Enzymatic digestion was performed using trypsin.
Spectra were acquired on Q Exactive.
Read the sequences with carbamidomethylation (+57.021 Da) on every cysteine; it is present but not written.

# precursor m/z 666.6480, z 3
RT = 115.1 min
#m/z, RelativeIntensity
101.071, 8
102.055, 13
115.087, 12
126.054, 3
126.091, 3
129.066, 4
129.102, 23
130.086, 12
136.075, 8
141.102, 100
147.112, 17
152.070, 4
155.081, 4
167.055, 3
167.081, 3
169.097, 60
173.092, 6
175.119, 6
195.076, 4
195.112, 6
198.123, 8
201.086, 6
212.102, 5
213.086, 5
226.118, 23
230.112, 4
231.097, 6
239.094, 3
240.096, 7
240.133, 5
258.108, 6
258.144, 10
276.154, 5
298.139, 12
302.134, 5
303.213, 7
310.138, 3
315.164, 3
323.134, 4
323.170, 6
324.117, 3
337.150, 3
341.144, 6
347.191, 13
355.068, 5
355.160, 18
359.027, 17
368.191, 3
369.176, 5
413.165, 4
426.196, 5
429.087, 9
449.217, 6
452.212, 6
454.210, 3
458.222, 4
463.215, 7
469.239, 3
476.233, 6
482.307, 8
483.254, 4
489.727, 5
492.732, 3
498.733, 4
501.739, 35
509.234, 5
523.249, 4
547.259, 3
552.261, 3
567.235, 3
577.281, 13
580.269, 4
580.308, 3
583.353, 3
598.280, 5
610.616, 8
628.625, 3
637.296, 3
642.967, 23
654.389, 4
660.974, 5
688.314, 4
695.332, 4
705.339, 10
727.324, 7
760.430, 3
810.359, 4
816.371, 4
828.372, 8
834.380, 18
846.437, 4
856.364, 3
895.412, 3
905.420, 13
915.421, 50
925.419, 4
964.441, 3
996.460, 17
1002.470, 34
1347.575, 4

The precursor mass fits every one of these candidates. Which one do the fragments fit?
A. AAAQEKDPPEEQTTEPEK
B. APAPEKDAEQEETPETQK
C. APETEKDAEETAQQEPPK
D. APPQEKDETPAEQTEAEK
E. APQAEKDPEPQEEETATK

D.

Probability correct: 99%
Peak identities: immonium Q at 101.071, immonium E at 102.055, y1-H2O at 129.102, y1-NH3 at 130.086, a2 at 141.102, y1 at 147.112, b2 at 169.097, internal AE-CO at 173.092, internal PP at 195.112, internal PQ-CO at 198.123, internal AE at 201.086, internal QT-H2O at 212.102, internal ET-H2O at 213.086, internal PQ at 226.118, internal QT at 230.112, internal ET at 231.097, internal QE-H2O at 240.096, internal QE at 258.108, y2-H2O at 258.144, y2 at 276.154, internal PAE at 298.139, internal TEA at 302.134, internal PPQ at 323.170, internal PQE-H2O at 337.150, y3 at 347.191, internal PQE at 355.160, internal PAEQ at 426.196, internal PPQE at 452.212, y4-H2O at 458.222, y4 at 476.233, internal PQEK at 483.254, b9-H2O++ at 489.727, y9-H2O++ at 492.732, b9++ at 498.733, y9++ at 501.739, b5 at 523.249, b10++ at 547.259, y10++ at 552.261, y5 at 577.281, internal PPQEK at 580.308, internal PQEKD at 598.280, y16+++ at 610.616, y17+++ at 642.967, p-NH3+++ at 660.974, y6-NH3 at 688.314, internal PPQEKD at 695.332, y6 at 705.339, internal PQEKDE at 727.324, y7-H2O at 816.371, y7 at 834.380, b8 at 895.412, y8 at 905.420, y16++ at 915.421, b9 at 996.460, y9 at 1002.470, y12 at 1347.575